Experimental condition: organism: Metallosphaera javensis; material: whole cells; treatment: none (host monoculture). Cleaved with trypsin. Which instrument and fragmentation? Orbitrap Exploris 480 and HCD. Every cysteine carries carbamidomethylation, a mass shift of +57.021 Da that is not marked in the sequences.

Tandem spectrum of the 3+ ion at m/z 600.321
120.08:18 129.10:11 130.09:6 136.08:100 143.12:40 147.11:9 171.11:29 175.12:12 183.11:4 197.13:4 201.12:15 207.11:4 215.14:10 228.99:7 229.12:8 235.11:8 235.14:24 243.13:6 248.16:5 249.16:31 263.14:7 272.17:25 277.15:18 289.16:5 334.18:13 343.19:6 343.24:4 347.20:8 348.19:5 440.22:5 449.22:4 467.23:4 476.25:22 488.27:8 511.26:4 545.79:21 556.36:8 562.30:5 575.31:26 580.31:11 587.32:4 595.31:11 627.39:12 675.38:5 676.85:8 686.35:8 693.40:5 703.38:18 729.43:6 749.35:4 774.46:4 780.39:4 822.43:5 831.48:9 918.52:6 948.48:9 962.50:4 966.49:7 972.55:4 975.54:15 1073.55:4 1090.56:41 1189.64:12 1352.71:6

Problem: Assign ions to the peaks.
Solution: 136.08 = immonium Y, 1090.56 = y11, 143.12 = a2, 249.16 = internal YI-CO, 171.11 = b2, 235.14 = internal YV-CO, 545.79 = y11++, 277.15 = internal YI, 120.08 = immonium F, 975.54 = y10, 334.18 = b3, 1189.64 = y12, 627.39 = y6, 129.10 = y1-H2O, 595.31 = y12++, 147.11 = y1, 831.48 = y8, 488.27 = y10++, 556.36 = y5, 676.85 = y13++, 235.11 = internal AY, 263.14 = internal YV, 918.52 = y9, 130.09 = y1-NH3, 1352.71 = y13, 440.22 = internal YIY, 348.19 = internal AYI, 774.46 = y7, 197.13 = internal PV, 207.11 = internal AY-CO, 343.24 = y3, 511.26 = internal AYIY

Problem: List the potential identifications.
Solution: VAYIYVN(+0.98)GSGFAGRPVK
ID confidence: firm, 99%
Also possible: -

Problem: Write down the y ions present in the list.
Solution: y1, y3, y5, y6, y7, y8, y9, y10, y11, y12 and y13.

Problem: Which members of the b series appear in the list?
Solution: b2 and b3.